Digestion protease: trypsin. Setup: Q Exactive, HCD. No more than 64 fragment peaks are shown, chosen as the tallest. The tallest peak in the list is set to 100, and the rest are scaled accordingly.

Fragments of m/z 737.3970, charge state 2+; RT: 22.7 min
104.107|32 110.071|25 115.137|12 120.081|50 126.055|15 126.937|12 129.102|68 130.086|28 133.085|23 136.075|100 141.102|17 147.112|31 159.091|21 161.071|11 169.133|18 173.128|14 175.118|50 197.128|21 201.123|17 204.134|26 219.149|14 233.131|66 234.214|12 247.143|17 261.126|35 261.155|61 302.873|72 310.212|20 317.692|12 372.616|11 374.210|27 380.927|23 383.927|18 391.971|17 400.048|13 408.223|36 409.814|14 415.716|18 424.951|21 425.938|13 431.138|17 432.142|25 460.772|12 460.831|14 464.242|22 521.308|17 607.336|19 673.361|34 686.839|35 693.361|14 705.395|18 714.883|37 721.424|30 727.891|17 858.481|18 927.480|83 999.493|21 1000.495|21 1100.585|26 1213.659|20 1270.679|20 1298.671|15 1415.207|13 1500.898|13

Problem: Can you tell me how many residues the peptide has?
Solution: A total of 13 residues.

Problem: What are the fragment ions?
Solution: immonium H 110.07, immonium F 120.08, y1-18 129.10, y1-17 130.09, y1 147.11, b2-64 197.13, y2 204.13, a2 233.13, b2 261.13, y3 261.16, b3-64 310.21, b3 374.21, y4 408.22, y5 521.31, y11^2 607.34, precursor-64^2 705.40, y7 721.42, y8 858.48, y10 1100.59

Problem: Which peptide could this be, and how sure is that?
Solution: M[+15.9949]LLNQHSLLFGGK (99%)

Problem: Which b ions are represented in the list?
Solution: b2 and b3.

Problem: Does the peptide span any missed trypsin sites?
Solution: No missed cleavages.

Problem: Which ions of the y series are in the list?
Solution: y1, y2, y3, y4, y5, y7, y8, y10 and y11.

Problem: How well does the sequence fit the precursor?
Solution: The computed m/z is 737.3978; the error is therefore -1.0 ppm.